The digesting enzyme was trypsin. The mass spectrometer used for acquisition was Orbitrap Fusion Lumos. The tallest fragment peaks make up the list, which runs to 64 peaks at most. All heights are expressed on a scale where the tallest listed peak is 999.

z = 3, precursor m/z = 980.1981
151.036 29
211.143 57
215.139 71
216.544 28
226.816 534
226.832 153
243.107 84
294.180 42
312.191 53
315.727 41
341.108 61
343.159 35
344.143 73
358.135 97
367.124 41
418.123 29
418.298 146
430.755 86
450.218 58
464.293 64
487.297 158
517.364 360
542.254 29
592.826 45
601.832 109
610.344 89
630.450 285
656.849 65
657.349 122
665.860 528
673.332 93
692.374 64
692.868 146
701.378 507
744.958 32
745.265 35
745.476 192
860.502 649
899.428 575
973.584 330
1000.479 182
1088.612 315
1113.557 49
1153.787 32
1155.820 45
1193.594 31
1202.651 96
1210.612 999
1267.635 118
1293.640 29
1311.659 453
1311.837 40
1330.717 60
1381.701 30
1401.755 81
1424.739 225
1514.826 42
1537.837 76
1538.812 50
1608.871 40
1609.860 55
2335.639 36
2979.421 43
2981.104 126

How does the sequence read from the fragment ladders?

The precursor is at m/z 980.1981, its charge is 3+, and its neutral mass is 2937.572 Da.

y ions in order from the C-terminus, measured from water plus a proton (19.018):
y 673.332: +654.314 = a gap that this step does not resolve
y 899.428: +226.096 = a gap that may be E + P (this step gives no order)
y 1000.479: +101.051 = T
y 1113.557: +113.078 = L/I
y 1210.612: +97.055 = P
y 1311.659: +101.047 = T
y 1424.739: +113.080 = L/I
y 1537.837: +113.098 = L/I
y 1608.871: +71.034 = A
The gap from the last y ion to the whole peptide (MH+) is 1329.71, which corresponds to a gap that this step does not resolve

In the b series, reading runs from the N-terminus and begins at a proton (1.007):
b1 418.298: +417.291 = L/I with the terminal +304.21
b2 517.364: +99.066 = V
b3 630.450: +113.086 = L/I
b4 745.476: +115.026 = D
b5 860.502: +115.026 = D
b6 973.584: +113.082 = L/I
b7 1088.612: +115.028 = D
b8 1202.651: +114.039 = N
b9 1330.717: +128.066 = Q
b10 1401.755: +71.038 = A
b11 1514.826: +113.071 = L/I

Putting the steps together: [+304.2071]-LVLDDLDNQALLTPLT[226.096][654.314]. This is not a full sequence. L = Leu or Ile.

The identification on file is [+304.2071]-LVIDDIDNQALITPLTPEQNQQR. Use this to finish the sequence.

PE accounts for the 226.096 gap (calc. 226.095).
QNQQR accounts for the 654.314 gap (calc. 654.320).
Its calculated mass is 2937.573 Da, and the precursor gives 2937.572.

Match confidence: 0.99
Fragment annotation:
| m/z | ion |
|---|---|
| 1210.612 | y10 |
| 860.502 | b5 |
| 899.428 | y7 |
| 1311.659 | y11 |
| 517.364 | b2 |
| 973.584 | b6 |
| 1088.612 | b7 |
| 630.450 | b3 |
| 1424.739 | y12 |
| 745.476 | b4 |
| 1000.479 | y8 |
| 418.298 | b1 |
| 358.135 | internal DNQ |
| 1202.651 | b8 |
| 673.332 | y5 |
| 243.107 | internal NQ |
| 1401.755 | b10 |
| 1537.837 | y13 |
| 344.143 | internal IDD |
| 215.139 | internal IT |
| 1330.717 | b9 |
| 450.218 | y7++ |
| 211.143 | internal PL |
| 1609.860 | y14 isotope |
| 312.191 | internal ITP |
| 1113.557 | y9 |
| 294.180 | internal ITP-H2O |
| 1514.826 | b11 |
| 1608.871 | y14 |
| 343.159 | internal IDN |
| 1193.594 | y10-NH3 |
| 1293.640 | y11-H2O |